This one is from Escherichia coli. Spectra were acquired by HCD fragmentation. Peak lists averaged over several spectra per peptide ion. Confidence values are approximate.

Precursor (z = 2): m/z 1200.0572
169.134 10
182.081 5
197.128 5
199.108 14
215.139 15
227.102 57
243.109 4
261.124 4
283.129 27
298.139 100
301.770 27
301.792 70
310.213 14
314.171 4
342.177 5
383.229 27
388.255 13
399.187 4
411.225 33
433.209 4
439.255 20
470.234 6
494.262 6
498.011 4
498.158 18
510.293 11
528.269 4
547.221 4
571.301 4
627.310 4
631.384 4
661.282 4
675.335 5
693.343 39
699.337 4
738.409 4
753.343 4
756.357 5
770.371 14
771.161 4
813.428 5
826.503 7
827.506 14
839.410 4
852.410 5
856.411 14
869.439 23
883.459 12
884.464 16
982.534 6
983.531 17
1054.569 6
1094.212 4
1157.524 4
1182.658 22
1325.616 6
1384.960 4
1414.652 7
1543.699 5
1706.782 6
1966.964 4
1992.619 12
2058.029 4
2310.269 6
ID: IEDGINQVQC[+57.0215]SVAEYPEAITY
Conf.: highly likely
Runners-up: nothing close
Mods: carbamidomethylation on C10; Monoisotopic mass: 2398.0999 Da; Protein's organism: Escherichia coli; Residues whose order the peaks leave open: I1-I5, N6-Q7, Q9-C10, S11-A13, P16-I19
Fragment annotation:
169.134 10 ?
182.081 5 y1
197.128 5 ?
199.108 14 ?
215.139 15 a2
227.102 57 ?
243.109 4 ?
261.124 4 ?
283.129 27 y2
298.139 100 int. PEA
301.770 27 ?
301.792 70 ?
310.213 14 ?
314.171 4 int. EAI
342.177 5 int. NQV
383.229 27 ?
388.255 13 ?
399.187 4 ?
411.225 33 int. PEAI
433.209 4 ?
439.255 20 ?
470.234 6 int. NQVQ
494.262 6 ?
498.011 4 ?
498.158 18 ?
510.293 11 ?
528.269 4 b5
547.221 4 ?
571.301 4 ?
627.310 4 ?
631.384 4 ?
661.282 4 ?
675.335 5 y6-18
693.343 39 y6
699.337 4 ?
738.409 4 ?
753.343 4 b7-17
756.357 5 ?
770.371 14 b7
771.161 4 ?
813.428 5 ?
826.503 7 ?
827.506 14 ?
839.410 4 ?
852.410 5 b8-17
856.411 14 y7
869.439 23 b8
883.459 12 ?
884.464 16 ?
982.534 6 ?
983.531 17 ?
1054.569 6 ?
1094.212 4 ?
1157.524 4 b10
1182.658 22 ?
1325.616 6 b12-18
1384.960 4 ?
1414.652 7 b13
1543.699 5 b14
1706.782 6 b15
1966.964 4 y17-18
1992.619 12 ?
2058.029 4 ?
2310.269 6 ?